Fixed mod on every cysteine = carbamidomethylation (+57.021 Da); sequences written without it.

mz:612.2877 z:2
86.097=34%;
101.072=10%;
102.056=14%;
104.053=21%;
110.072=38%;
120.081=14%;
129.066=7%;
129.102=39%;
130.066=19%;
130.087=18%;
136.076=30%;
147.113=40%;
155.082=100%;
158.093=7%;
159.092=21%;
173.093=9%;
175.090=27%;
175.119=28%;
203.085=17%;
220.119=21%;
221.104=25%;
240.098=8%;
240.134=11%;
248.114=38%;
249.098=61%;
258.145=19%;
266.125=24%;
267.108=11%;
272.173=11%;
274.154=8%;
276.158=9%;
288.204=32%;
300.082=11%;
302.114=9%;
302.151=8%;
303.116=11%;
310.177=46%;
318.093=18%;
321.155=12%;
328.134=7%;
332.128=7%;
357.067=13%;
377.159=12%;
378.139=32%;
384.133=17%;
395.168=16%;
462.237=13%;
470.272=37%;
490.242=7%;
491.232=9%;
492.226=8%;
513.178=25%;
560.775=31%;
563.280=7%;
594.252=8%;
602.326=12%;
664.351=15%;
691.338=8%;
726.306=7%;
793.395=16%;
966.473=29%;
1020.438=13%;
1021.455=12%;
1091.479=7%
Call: DSDIEGHPTPR
Confidence: probable, 85%
Close rivals: n/a
Formula: C50H78N16O20
Calculated monoisotopic mass: 1222.5578 Da
Bonds covered: 6 of 10
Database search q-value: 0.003
Observed mass: 1222.561 Da
Order not shown by the fragments: D1-D3, G6-H7, P8-T9
What each peak is:
mz,ion
175.119,y1
272.173,y2
470.272,y4
664.351,y6
793.395,y7
318.093,b3
158.093,y1-NH3
300.082,b3-H2O
86.097,immonium L/I
102.056,immonium E
110.072,immonium H

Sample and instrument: Proteins were digested with trypsin. Fragmentation technique: HCD.